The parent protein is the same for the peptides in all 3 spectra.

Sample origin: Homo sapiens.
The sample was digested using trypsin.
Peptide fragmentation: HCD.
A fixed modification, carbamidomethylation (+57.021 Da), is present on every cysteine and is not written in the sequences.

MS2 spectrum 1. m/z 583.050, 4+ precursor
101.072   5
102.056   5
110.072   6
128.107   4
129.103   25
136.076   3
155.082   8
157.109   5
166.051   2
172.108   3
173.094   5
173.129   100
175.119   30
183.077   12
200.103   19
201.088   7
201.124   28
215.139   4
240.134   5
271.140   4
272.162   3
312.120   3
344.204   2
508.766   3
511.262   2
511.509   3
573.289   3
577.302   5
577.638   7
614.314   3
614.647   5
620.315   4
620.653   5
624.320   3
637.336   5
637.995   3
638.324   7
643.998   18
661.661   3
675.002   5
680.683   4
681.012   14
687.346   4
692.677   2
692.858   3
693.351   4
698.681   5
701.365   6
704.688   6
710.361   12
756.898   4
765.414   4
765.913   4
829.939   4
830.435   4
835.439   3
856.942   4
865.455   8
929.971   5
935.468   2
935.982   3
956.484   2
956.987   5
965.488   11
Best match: SLAQAEAEKQKEEAEREARR - 0.99
Peak assignments: 175.12 is y1 | 344.20 is y5(2+) | 508.77 is y8(2+) | 573.29 is y9(2+) | 637.34 is y10(2+) | 701.37 is y11(2+) | 765.41 is y12(2+) | 829.94 is y13(2+) | 865.46 is y14(2+) | 577.30 is y14(3+) | 929.97 is y15(2+) | 620.32 is y15(3+) | 965.49 is y16(2+) | 644.00 is y16(3+) | 710.36 is y18(3+) | 201.12 is b2 | 272.16 is b3 | 157.11 is y1-H2O | 692.86 is y11-NH3(2+) | 756.90 is y12-NH3(2+) | 856.94 is y14-NH3(2+) | 956.48 is y16-H2O(2+) | 956.99 is y16-NH3(2+) | 173.13 is a2 | 172.11 is internal AQ-CO | 173.09 is internal AE-CO | 183.08 is internal AE-H2O | 200.10 is internal AQ | 201.09 is internal AE | 271.14 is internal AQA | 101.07 is Q immonium | 102.06 is E immonium | 577.64 is y14(3+) M+1 | 620.65 is y15(3+) M+1 | 765.91 is y12(2+) M+1 | 830.44 is y13(2+) M+1

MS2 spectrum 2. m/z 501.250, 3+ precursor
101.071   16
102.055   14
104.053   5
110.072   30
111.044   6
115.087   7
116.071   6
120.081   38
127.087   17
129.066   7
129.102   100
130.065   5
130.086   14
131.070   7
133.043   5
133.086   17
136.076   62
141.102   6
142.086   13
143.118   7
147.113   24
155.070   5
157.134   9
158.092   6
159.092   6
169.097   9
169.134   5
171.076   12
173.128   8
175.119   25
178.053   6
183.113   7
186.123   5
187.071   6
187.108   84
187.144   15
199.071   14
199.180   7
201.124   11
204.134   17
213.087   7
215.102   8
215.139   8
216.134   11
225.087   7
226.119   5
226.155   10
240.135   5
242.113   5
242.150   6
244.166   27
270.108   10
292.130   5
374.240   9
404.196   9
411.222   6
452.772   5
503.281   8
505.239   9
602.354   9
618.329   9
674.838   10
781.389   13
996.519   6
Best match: DVGAYSKYLTCPK - 0.99
Peak assignments: 147.11 is y1 | 244.17 is y2 | 404.20 is y3 | 505.24 is y4 | 618.33 is y5 | 781.39 is y6 | 996.52 is y8 | 215.10 is b2 | 129.10 is y1-H2O | 130.09 is y1-NH3 | 226.16 is y2-H2O | 187.11 is a2 | 292.13 is internal GAY | 133.04 is C(cam) immonium | 136.08 is Y immonium

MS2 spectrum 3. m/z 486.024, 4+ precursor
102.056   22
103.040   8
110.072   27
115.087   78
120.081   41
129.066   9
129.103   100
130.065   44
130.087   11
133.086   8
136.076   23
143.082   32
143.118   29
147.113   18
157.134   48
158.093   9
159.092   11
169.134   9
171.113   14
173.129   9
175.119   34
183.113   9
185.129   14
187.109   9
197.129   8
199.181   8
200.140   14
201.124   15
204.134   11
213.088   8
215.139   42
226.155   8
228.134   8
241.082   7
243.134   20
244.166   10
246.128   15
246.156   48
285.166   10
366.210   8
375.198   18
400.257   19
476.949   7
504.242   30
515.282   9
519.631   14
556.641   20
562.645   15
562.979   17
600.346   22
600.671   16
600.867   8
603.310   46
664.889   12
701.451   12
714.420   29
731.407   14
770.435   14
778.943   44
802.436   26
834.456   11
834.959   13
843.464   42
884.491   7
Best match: AALEEVERLKAKVEEAR - 0.99
Peak assignments: 175.12 is y1 | 246.16 is y2 | 375.20 is y3 | 504.24 is y4 | 603.31 is y5 | 731.41 is y6 | 366.21 is y6(2+) | 802.44 is y7 | 664.89 is y11(2+) | 714.42 is y12(2+) | 778.94 is y13(2+) | 519.63 is y13(3+) | 843.46 is y14(2+) | 562.65 is y14(3+) | 600.35 is y15(3+) | 143.08 is b2 | 158.09 is y1-NH3 | 770.44 is y13-NH3(2+) | 834.46 is y14-H2O(2+) | 834.96 is y14-NH3(2+) | 115.09 is a2 | 157.13 is internal AL-CO | 185.13 is internal AL | 200.14 is internal KA | 215.14 is internal LE-CO | 243.13 is internal LE | 102.06 is E immonium | 562.98 is y14(3+) M+1

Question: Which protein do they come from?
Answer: Plectin (PLEC, Q15149).